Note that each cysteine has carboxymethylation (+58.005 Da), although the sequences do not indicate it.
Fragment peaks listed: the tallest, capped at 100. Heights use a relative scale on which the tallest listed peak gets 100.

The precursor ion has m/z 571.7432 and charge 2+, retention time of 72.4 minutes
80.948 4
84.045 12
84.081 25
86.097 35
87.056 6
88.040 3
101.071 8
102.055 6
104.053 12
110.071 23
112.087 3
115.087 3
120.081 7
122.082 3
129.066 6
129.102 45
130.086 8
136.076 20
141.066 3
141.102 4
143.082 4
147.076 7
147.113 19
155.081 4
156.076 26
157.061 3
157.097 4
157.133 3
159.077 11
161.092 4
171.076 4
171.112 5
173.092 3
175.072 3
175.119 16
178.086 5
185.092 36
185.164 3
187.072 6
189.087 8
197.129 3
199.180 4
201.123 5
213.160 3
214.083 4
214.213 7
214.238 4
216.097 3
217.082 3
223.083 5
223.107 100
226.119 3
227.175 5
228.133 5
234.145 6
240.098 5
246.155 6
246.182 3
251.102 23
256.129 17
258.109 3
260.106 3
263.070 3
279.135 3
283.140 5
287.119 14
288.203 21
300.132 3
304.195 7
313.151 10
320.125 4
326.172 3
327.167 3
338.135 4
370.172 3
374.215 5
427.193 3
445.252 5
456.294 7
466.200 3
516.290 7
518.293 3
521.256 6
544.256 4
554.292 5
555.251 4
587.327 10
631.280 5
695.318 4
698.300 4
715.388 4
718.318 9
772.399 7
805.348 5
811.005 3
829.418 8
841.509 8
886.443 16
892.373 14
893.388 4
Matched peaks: [(86.097, "immonium L/I"), (104.053, "immonium M"), (110.071, "immonium H"), (136.076, "immonium Y"), (156.076, "y(1)+"), (223.107, "a(2)+"), (251.102, "b(2)+"), (287.119, "y(2)+"), (320.125, "b(3)-H2O+"), (338.135, "b(3)+"), (544.256, "y(5)+"), (631.280, "y(6)+"), (718.318, "y(7)+"), (805.348, "y(8)+"), (892.373, "y(9)+")]
Top hit: SYSSSSGSLMH (firm, 99%)
Formula: C46H71N13O19S; Precursor error: +0.8 ppm; Share of listed intensity explained: 34%; Backbone bonds with an ion: 7 of 10; Protein match: Neurofilament light polypeptide (NEFL, F6UX82); Precursor neutral mass: 1141.472 Da

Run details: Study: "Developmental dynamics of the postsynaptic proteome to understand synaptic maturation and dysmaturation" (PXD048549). The study's record names Callithrix jacchus and Mus musculus. Experimental condition: health: normal; time: adult; extract: postsynaptic density fraction. The protease used was trypsin. Note that the data were acquired on Q Exactive HF-X with HCD fragmentation.